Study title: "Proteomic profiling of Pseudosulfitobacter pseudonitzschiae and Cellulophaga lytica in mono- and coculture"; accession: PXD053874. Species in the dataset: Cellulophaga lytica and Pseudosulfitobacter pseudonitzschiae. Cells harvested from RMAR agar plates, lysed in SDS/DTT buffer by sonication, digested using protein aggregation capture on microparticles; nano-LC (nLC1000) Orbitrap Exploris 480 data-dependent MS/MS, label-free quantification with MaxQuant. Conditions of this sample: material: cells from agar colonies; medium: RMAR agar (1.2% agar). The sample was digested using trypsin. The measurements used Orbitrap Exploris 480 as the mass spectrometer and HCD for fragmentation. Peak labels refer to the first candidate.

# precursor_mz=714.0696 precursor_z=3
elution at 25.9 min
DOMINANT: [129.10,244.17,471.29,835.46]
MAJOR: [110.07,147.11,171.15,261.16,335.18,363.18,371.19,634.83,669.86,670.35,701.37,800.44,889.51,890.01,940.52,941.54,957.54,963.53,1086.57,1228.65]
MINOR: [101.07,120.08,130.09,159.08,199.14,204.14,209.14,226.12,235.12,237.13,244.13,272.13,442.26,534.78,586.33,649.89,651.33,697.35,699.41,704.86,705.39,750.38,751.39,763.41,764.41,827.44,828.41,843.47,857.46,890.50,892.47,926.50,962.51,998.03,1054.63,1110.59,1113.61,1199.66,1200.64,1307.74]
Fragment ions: 147.11 (y1 +K), 261.16 (y2 +N), 471.29 (y4 +PI), 586.33 (y5 +D), 699.41 (y6 +I), 941.54 (y8 +NK), 1054.63 (y9 +I), 889.51 (y17²⁺), 226.12 (b3 +AGP), 363.18 (b4 +H), 701.37 (b8), 800.44 (b9 +V), 857.46 (b10 +G), 1086.57 (b12 +TQ), 1199.66 (b13 +I), 835.46 (b17²⁺), 940.52 (b19²⁺ +PI), 129.10 (y1-H2O), 130.09 (y1-NH3), 244.13 (y2-NH3), 534.78 (b12-H2O²⁺), 101.07 (a2), 335.18 (a4), 159.08 (int GT), 235.12 (int PH), 110.07 (imm(H)), 890.01 (y17²⁺ iso1)
Suggested sequence: AGPHPAGLVGTQINKIDPINK
ID confidence: 99%
Close rivals: -
Modifications: none; Elemental formula: C95H158N28O28; Mass error: +3.2 ppm; Intensity explained: 54%; Bonds covered: 12 of 20; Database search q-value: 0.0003; Protein match: Na(+)-translocating NADH-quinone reductase subunit A (nqrA, F0RB65); Residues: 213-233; Neutral mass: 2139.187 Da